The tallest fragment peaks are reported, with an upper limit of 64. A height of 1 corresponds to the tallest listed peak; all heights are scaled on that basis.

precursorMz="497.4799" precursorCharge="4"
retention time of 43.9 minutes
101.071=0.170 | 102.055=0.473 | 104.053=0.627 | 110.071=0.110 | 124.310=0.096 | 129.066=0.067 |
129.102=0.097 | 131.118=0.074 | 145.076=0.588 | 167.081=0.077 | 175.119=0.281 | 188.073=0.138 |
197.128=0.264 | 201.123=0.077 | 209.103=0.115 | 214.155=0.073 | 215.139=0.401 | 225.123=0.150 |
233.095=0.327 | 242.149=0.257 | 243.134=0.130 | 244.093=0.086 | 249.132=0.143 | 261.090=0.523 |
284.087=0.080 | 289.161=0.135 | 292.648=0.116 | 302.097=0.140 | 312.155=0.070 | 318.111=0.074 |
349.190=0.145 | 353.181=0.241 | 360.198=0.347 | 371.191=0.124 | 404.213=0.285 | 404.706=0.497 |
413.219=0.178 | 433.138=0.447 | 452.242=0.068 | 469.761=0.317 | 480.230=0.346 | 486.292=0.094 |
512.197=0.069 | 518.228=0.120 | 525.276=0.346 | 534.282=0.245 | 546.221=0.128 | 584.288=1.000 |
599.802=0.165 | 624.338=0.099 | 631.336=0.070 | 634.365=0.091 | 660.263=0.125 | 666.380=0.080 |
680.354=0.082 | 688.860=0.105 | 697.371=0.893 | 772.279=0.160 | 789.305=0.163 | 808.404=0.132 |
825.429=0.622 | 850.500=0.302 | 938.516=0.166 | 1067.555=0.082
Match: MEGDLNEMEIQLSHANR
Confidence: 99%
Modifications: none | Chemical formula: C80H131N25O30S2 | Precursor error: -1.5 ppm | Intensity explained: 82% | Backbone bonds with an ion: 15 of 16 | Measured neutral mass: 1985.890 Da
Fragment ions:
101.071=0.170 immonium Q | 102.055=0.473 immonium E | 104.053=0.627 immonium M | 110.071=0.110 immonium H | 124.310=0.096 ? | 129.066=0.067 ? |
129.102=0.097 ? | 131.118=0.074 ? | 145.076=0.588 ? | 167.081=0.077 ? | 175.119=0.281 y1 | 188.073=0.138 ? |
197.128=0.264 ? | 201.123=0.077 int(LS) | 209.103=0.115 int(HA) | 214.155=0.073 int(IQ-CO) | 215.139=0.401 int(EI-CO) | 225.123=0.150 int(EI-H2O) |
233.095=0.327 a2 | 242.149=0.257 int(IQ) | 243.134=0.130 int(EI) | 244.093=0.086 int(NE) | 249.132=0.143 y4++ | 261.090=0.523 b2 |
284.087=0.080 int(EGD-H2O) | 289.161=0.135 y2 | 292.648=0.116 y5++ | 302.097=0.140 int(EGD) | 312.155=0.070 ? | 318.111=0.074 b3 |
349.190=0.145 y6++ | 353.181=0.241 int(EIQ-H2O) | 360.198=0.347 y3 | 371.191=0.124 int(EIQ) | 404.213=0.285 y7-H2O++ | 404.706=0.497 y7-NH3++ |
413.219=0.178 y7++ | 433.138=0.447 b4 | 452.242=0.068 ? | 469.761=0.317 y8++ | 480.230=0.346 y4-NH3 | 486.292=0.094 ? |
512.197=0.069 ? | 518.228=0.120 a5 | 525.276=0.346 y9-H2O++ | 534.282=0.245 y9++ | 546.221=0.128 b5 | 584.288=1.000 y5 |
599.802=0.165 y10++ | 624.338=0.099 ? | 631.336=0.070 ? | 634.365=0.091 ? | 660.263=0.125 b6 | 666.380=0.080 ? |
680.354=0.082 ? | 688.860=0.105 ? | 697.371=0.893 y6 | 772.279=0.160 b7-NH3 | 789.305=0.163 b7 | 808.404=0.132 y7-NH3 |
825.429=0.622 y7 | 850.500=0.302 ? | 938.516=0.166 y8 | 1067.555=0.082 y9

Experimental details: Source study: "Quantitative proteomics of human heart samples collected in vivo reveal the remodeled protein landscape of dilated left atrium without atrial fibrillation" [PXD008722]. Sample origin: Homo sapiens. Recorded for this sample: material: right atrium biopsy; clinical group: mitral valve regurgitation; fraction: 12. Digest: trypsin. Instrument and fragmentation method: Q Exactive, HCD.